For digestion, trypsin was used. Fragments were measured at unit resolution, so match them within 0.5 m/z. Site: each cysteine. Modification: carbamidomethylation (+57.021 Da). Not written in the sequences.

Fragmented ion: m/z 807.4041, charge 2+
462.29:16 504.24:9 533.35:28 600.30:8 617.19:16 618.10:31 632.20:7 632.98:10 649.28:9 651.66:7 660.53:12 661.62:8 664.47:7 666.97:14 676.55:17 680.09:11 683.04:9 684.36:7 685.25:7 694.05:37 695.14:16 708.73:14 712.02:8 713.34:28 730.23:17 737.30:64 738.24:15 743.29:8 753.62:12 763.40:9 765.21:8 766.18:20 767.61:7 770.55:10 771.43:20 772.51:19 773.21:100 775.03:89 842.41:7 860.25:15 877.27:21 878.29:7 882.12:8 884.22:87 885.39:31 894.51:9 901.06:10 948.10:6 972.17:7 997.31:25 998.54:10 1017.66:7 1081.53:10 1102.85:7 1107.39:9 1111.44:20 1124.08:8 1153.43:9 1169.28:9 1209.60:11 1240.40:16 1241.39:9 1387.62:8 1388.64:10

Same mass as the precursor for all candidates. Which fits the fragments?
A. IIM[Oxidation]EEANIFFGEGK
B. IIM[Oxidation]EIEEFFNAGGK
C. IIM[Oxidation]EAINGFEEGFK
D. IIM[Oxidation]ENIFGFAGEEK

Answer: D
Matching b and y ions: 6 for A, 5 for B, 4 for C and 15 for D.

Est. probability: 99%
Labelled peaks:
mz,ion
462.29,y4
533.35,y5 +A
680.09,y6 +F
737.30,y7 +G
884.22,y8 +F
997.31,y9 +I
1111.44,y10 +N
1240.40,y11 +E
1387.62,y12 +M[Oxidation]
694.05,y12^2
617.19,b5
730.23,b6 +I
877.27,b7 +F
1081.53,b9 +GF
1209.60,b11 +AG
685.25,y12-H2O^2
600.30,b5-NH3
713.34,b6-NH3
860.25,b7-NH3
738.24,y7 13C
878.29,b7 13C
885.39,y8 13C
1241.39,y11 13C